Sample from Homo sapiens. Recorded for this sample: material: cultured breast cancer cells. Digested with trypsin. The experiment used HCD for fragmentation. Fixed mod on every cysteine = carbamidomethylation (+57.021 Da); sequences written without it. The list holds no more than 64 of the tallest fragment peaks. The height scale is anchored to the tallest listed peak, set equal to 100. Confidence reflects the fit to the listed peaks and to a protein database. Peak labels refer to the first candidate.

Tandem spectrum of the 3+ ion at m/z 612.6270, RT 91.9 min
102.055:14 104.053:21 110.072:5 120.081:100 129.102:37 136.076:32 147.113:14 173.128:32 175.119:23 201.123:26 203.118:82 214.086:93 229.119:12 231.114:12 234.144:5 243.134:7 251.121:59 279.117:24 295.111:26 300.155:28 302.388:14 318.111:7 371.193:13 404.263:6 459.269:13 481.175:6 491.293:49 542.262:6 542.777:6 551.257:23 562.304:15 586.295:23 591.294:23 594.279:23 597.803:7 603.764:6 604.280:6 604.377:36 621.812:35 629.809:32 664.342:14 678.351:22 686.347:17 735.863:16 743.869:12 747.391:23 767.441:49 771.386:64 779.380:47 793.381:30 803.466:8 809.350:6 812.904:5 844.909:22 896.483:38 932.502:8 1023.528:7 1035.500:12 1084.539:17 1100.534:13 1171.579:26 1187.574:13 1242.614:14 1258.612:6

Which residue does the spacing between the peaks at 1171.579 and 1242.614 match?
The gap comes to 71.035. The residue that fits is alanine (A), residue mass 71.037.

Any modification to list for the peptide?
Yes, the following: oxidation on M2.

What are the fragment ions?
175.12 is y1 | 404.26 is y3 | 491.29 is y4 | 604.38 is y5 | 767.44 is y6 | 896.48 is y7 | 1084.54 is y9 | 542.78 is y9++ | 1171.58 is y10 | 586.30 is y10++ | 1242.61 is y11 | 621.81 is y11++ | 678.35 is y12++ | 735.86 is y13++ | 771.39 is y14++ | 844.91 is y15++ | 295.11 is b2 | 481.18 is b4 | 809.35 is b8 | 812.90 is y15-CH4SO++ | 231.11 is b2-CH4SO | 591.29 is parent-CH4SO+++ | 173.13 is internal-LS-CO | 201.12 is internal-LS | 229.12 is internal-DI | 300.16 is internal-ADI | 318.11 is internal-GME | 371.19 is internal-ADIA | 102.06 is immonium E | 104.05 is immonium M | 120.08 is immonium F | 136.08 is immonium Y

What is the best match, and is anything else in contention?
  FM(+15.99)ADIASGMEYLSTKR (prob. 0.99)

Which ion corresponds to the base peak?
The peak at m/z 120.081 belongs to immonium F, i.e. the immonium ion of phenylalanine.